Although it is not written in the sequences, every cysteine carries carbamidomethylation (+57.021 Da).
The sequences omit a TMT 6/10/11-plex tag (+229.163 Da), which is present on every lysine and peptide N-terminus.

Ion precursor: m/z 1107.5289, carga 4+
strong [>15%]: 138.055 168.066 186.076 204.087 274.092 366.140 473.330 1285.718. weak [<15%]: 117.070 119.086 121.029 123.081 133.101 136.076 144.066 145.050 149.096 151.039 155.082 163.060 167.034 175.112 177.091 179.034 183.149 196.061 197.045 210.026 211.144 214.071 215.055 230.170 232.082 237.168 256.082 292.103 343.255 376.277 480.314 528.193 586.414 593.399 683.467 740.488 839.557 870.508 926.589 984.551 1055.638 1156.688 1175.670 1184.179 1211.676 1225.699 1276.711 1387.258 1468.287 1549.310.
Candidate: LHINYNNLTESVGPLPK carrying about 2060 Da of N-glycan of unsettled composition
Confidence: 90%
Assignments:
376.277	y1
473.330	y2
237.168	y2(2+)
586.414	y3
683.467	y4
740.488	y5
839.557	y6
926.589	y7
1055.638	y8
1156.688	y9
343.255	b1
480.314	b2
593.399	b3
870.508	b5
984.551	b6
1211.676	b8
138.055	ox HexNAc fragment
144.066	ox HexNAc fragment
168.066	ox HexNAc-2H2O
186.076	ox HexNAc-H2O
204.087	ox HexNAc
274.092	ox NeuAc-H2O
292.103	ox NeuAc
366.140	ox HexHexNAc
528.193	ox Hex2HexNAc
1184.179	Y0(2+)
1285.718	Y1(2+)
1387.258	Y2(2+)
1468.287	Y3(2+)
1549.310	Y4(2+)
155.082	int(GP)
183.149	int(PL-CO)
211.144	int(PL)
136.076	immonium Y
230.170	whole tag

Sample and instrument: The analysed material came from Mus musculus. Experimental condition: strain: C57BL/6N; material: small intestine; extract: glycopeptide enriched (ZIC-HILIC); sex: 5 male and 5 female mice plus pooled reference in one TMT set. The proteins had been digested by trypsin. Acquired on Orbitrap Exploris 240 with HCD.